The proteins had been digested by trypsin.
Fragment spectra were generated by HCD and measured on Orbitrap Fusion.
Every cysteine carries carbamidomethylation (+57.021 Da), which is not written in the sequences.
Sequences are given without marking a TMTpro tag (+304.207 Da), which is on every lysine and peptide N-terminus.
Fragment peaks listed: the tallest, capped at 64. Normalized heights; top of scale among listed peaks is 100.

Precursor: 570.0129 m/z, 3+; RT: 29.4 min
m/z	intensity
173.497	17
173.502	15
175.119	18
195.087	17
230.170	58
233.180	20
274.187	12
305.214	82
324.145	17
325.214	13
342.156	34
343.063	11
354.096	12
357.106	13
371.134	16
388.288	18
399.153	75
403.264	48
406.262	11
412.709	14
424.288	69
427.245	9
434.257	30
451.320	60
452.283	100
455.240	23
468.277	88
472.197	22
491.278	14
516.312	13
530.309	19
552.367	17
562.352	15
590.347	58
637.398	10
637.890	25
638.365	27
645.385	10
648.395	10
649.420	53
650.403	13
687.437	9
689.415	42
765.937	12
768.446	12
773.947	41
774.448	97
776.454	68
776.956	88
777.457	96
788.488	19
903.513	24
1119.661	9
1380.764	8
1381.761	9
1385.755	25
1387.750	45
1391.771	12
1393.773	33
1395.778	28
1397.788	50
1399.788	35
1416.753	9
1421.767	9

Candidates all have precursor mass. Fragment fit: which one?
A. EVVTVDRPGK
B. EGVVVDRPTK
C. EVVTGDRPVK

B.

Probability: 0.99
Fragment annotation: 305.214 tag ion; 325.214 y3^2; 403.264 y4^2; 406.262 a1; 434.257 b1; 451.320 y1; 491.278 b2; 530.309 b7^2; 552.367 y2; 562.352 a3; 590.347 b3; 637.890 y9^2; 649.420 y3; 689.415 b4; 788.488 b5; 903.513 b6